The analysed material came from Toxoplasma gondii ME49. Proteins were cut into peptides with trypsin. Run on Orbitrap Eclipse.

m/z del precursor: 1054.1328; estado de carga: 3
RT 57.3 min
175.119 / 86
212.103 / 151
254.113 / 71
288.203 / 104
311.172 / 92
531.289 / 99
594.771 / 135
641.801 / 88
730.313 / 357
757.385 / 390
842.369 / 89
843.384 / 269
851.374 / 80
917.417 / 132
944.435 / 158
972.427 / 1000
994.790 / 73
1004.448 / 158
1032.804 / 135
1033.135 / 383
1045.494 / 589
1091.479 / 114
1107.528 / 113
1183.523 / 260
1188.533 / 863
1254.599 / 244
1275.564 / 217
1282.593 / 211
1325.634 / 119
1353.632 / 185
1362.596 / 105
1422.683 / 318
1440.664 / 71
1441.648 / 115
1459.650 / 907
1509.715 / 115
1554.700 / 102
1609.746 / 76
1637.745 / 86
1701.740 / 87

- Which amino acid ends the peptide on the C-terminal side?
  R, that is, arginine.

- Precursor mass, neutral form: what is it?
  Taking the proton mass 1.00728 off the m/z and then multiplying by 3 gives 3159.377 Da.

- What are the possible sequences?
  DAREEEIEPNVASNM[Oxidation]PSSPSSC[Carbamidomethyl]PENELR
Chance of being right: 0.99

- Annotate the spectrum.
  175.119 (y1) | 288.203 (y2) | 531.289 (y4) | 757.385 (y6) | 917.417 (y7) | 1004.448 (y8) | 1091.479 (y9) | 1188.533 (y10) | 594.771 (y10^2) | 1275.564 (y11) | 1362.596 (y12) | 1459.650 (y13) | 843.384 (b7) | 972.427 (b8) | 1183.523 (b10) | 1282.593 (b11) | 641.801 (b11^2) | 1353.632 (b12) | 1440.664 (b13) | 1554.700 (b14) | 1701.740 (b15) | 851.374 (b15^2) | 1441.648 (y13-18) | 1637.745 (b15-64) | 842.369 (b15-18^2) | 944.435 (a8) | 1254.599 (a11) | 1325.634 (a12) | 1032.804 (precursor-64^3) | 212.103 (PN internal) | 311.172 (PNV internal) | 1033.135 (precursor-64^3 iso1)

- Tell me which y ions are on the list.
  y1, y2, y4, y6, y7, y8, y9, y10, y11, y12 and y13.

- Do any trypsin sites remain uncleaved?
  1 left uncut: after R3.

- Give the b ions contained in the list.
  b7, b8, b10, b11, b12, b13, b14 and b15.

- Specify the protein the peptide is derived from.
  Phosphatidyl serine synthase (TGME49_261480, S8F7P5), residues 586 to 613.